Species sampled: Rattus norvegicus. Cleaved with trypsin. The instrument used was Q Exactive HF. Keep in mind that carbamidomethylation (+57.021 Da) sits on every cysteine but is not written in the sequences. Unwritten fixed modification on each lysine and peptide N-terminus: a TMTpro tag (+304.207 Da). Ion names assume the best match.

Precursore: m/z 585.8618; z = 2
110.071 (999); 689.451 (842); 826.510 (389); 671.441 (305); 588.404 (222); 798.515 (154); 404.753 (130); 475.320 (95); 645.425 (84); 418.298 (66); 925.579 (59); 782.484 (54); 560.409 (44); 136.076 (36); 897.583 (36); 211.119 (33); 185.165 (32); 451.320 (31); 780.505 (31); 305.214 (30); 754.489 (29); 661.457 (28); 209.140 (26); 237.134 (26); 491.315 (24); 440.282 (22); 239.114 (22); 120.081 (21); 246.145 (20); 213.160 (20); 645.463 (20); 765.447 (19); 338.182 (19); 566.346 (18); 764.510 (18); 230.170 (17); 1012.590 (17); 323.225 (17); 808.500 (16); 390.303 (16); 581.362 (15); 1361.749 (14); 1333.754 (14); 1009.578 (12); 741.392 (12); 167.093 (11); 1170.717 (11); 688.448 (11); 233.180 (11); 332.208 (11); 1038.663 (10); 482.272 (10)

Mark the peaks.
246.145: y(2) +LN | 482.272: y(4) +HV | 418.298: b(1) +L | 475.320: b(2) +G | 588.404: b(3) +I | 689.451: b(4) +T | 826.510: b(5) +H | 925.579: b(6) +V | 1038.663: b(7) +L | 671.441: b(4)-H2O | 808.500: b(5)-H2O | 404.753: b(5)-H2O²⁺ | 390.303: a(1) | 560.409: a(3) | 661.457: a(4) | 798.515: a(5) | 897.583: a(6) | 1170.717: p | 185.165: VL-CO internal | 209.140: HV-CO internal | 211.119: TH-CO internal | 213.160: VL internal | 237.134: HV internal | 239.114: TH internal | 338.182: THV internal | 110.071: immonium H | 305.214: tag ion

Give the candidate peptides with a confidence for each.
LGITHVLN (99%)

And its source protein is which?
Dual specificity protein phosphatase 26 (Dusp26, Q5FVI9), residues 86 to 93 (not unique: other genes encoding it, 3).

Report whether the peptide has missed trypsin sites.
There are none.

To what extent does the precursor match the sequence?
The calculated m/z equals 585.8619; accordingly, the error equals -0.2 ppm.

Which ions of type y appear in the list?
y2 and y4.